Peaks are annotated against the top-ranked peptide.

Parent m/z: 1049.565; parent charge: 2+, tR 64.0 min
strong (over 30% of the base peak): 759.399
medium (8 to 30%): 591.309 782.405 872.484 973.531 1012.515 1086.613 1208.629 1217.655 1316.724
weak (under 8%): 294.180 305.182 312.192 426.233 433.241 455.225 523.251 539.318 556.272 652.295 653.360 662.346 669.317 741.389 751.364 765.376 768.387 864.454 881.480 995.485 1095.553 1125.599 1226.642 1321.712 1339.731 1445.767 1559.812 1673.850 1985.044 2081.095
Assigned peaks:
y3	305.182
y4	433.241
y6	591.309
y7	662.346
y8	759.399
y9	872.484
y10	973.531
y11	1086.613
y12	1217.655
y13	1316.724
y14	1445.767
y15	1559.812
y16	1673.850
y19	1985.044
b3	312.192
b5	539.318
b6	653.360
b7	782.405
b8	881.480
b9	1012.515
b10	1125.599
b11	1226.642
b12	1339.731
y8-18	741.389
b3-18	294.180
b7-17	765.376
b8-17	864.454
b9-17	995.485
b11-18	1208.629
b12-18	1321.712
internal PTLN	426.233
internal PAGTQ	455.225
internal PAGTQT	556.272
internal PTLNNE	669.317
Peptide: IPTLNNEVMLTIPAGTQTGK (99%)
Elemental formula: C91H156N24O30S; Precursor neutral mass: 2097.115 Da; Residues the ladder does not order: P2-T3, G15-T16, T18-K20

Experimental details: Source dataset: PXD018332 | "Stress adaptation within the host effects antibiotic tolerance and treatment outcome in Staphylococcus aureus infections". This sample is of Staphylococcus aureus origin. Experimental condition: extract: insoluble protein fraction, trypsin digest. The proteins were cleaved with trypsin. The mass spectrometer used for acquisition was Q Exactive.